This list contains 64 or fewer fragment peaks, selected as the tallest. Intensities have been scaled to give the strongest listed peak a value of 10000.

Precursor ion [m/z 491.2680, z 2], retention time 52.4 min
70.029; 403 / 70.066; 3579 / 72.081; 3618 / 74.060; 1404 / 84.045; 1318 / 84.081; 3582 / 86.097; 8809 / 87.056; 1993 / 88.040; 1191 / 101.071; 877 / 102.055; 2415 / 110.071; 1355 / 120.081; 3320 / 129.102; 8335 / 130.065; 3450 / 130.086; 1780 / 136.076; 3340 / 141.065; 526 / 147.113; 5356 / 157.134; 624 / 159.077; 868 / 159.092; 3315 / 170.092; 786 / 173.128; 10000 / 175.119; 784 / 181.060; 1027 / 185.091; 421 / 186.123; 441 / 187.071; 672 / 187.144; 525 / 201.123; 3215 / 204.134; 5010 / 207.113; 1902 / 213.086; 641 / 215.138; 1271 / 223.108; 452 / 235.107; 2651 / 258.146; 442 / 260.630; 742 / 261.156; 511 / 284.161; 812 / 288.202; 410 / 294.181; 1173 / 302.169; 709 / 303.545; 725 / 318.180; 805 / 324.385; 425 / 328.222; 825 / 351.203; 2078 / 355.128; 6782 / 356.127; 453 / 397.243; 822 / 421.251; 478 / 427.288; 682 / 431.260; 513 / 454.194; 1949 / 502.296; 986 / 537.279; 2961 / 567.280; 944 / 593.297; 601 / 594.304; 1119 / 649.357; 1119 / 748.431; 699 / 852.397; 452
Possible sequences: {"TVTLLVC[Trioxidation]GK": "90%"}
Modifications: trioxidation on C7 | Elemental formula: C41H76N10O15S | Monoisotopic mass: 980.5212 Da | Mass error: +0.2 ppm | Share of listed intensity explained: 54% | Bond coverage: 7 of 8 | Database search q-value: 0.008 | Protein: Na(+)/H(+) exchange regulatory cofactor NHE-RF3 (PDZK1, Q3T0X8) | Location: 448-456 | Protein's organism: Bos taurus
Peak identities:
70.029; 403 <?> / 70.066; 3579 <?> / 72.081; 3618 <Imm-V> / 74.060; 1404 <a1> / 84.045; 1318 <?> / 84.081; 3582 <Imm-K-NH3> / 86.097; 8809 <Imm-L/I> / 87.056; 1993 <?> / 88.040; 1191 <?> / 101.071; 877 <?> / 102.055; 2415 <?> / 110.071; 1355 <?> / 120.081; 3320 <?> / 129.102; 8335 <y1-H2O> / 130.065; 3450 <?> / 130.086; 1780 <y1-NH3> / 136.076; 3340 <?> / 141.065; 526 <?> / 147.113; 5356 <y1> / 157.134; 624 <?> / 159.077; 868 <?> / 159.092; 3315 <?> / 170.092; 786 <?> / 173.128; 10000 <a2> / 175.119; 784 <?> / 181.060; 1027 <?> / 185.091; 421 <?> / 186.123; 441 <y2-H2O> / 187.071; 672 <?> / 187.144; 525 <int(TL-CO)> / 201.123; 3215 <b2> / 204.134; 5010 <y2> / 207.113; 1902 <?> / 213.086; 641 <?> / 215.138; 1271 <int(TL)> / 223.108; 452 <?> / 235.107; 2651 <?> / 258.146; 442 <?> / 260.630; 742 <?> / 261.156; 511 <?> / 284.161; 812 <b3-H2O> / 288.202; 410 <?> / 294.181; 1173 <?> / 302.169; 709 <b3> / 303.545; 725 <?> / 318.180; 805 <?> / 324.385; 425 <?> / 328.222; 825 <int(TLL)> / 351.203; 2078 <?> / 355.128; 6782 <y3> / 356.127; 453 <?> / 397.243; 822 <b4-H2O> / 421.251; 478 <?> / 427.288; 682 <?> / 431.260; 513 <?> / 454.194; 1949 <y4> / 502.296; 986 <?> / 537.279; 2961 <?> / 567.280; 944 <y5> / 593.297; 601 <?> / 594.304; 1119 <?> / 649.357; 1119 <?> / 748.431; 699 <?> / 852.397; 452 <?>

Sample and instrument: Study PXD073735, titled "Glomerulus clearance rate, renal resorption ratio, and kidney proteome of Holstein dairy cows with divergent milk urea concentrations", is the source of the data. The sample was prepared from Bos taurus. Sample conditions: strain: German Holstein; material: kidney cortex and medulla; medium: total mixed ration, 15% crude protein. The peptides result from digestion with trypsin. Mass spectrometer used: Q Exactive HF.